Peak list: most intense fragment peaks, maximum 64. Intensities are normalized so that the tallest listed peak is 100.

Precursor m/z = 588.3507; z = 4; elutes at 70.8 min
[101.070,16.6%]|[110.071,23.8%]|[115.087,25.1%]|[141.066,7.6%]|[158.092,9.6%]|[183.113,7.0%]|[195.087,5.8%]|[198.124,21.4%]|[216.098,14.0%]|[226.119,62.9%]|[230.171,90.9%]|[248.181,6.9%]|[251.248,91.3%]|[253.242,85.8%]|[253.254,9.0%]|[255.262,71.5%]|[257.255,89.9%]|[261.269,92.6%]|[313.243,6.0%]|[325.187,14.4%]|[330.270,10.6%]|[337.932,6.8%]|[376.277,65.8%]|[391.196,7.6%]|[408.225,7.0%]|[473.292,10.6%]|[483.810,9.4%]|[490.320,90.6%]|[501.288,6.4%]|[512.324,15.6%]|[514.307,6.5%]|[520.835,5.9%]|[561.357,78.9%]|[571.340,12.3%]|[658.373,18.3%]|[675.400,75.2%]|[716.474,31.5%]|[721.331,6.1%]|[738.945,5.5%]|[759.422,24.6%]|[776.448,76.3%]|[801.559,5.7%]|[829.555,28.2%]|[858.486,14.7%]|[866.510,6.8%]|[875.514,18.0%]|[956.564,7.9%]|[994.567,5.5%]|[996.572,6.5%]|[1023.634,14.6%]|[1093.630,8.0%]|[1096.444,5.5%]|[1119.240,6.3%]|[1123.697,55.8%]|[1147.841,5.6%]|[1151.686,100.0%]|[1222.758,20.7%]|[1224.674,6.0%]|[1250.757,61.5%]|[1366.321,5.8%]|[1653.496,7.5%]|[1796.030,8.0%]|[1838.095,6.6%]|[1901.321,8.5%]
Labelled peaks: 376.277 = y1 +K[TMT6plex] | 490.320 = y2 +N | 561.357 = y3 +A | 675.400 = y4 +N | 776.448 = y5 +T | 875.514 = y6 +V | 716.474 = b2 +[TMT6plex]-K[TMT6plex]E | 829.555 = b3 +I | 483.810 = b4^2 +H | 1023.634 = b5 +G | 512.324 = b5^2 | 1151.686 = b6 +Q | 1250.757 = b7 +V | 473.292 = y2-NH3 | 658.373 = y4-NH3 | 759.422 = y5-NH3 | 858.486 = y6-NH3 | 801.559 = a3 | 1123.697 = a6 | 195.087 = internal HG | 198.124 = internal PQ-CO | 216.098 = internal TN | 226.119 = internal PQ | 325.187 = internal QVP | 101.070 = immonium Q | 110.071 = immonium H | 230.171 = intact tag
Possible identities: {"[TMT6plex]-K[TMT6plex]EIHGQVPQVTNANK[TMT6plex]": 0.99}
Formula: C95[13C]12H179N26[15N]3O29
Calculated monoisotopic mass: 2349.3737 Da
Mass error: -0.0 ppm
Cleavages seen: 12 of 14
Observed mass: 2349.374 Da

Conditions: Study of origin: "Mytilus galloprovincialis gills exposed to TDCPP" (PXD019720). Source species: Mytilus galloprovincialis. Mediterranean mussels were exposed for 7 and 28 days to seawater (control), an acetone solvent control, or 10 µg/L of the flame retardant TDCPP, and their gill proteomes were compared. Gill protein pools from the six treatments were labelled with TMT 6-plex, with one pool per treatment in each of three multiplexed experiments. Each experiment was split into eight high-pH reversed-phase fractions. Sample details: run type: fraction series; material: gills; mixed conditions: control, solvent control (acetone) and TDCPP 10 µg/L at 7 and 28 days; extract: high pH reversed-phase peptide fraction; fraction: fraction 6. For digestion, trypsin was used. Instrument for these spectra: LTQ Orbitrap Elite.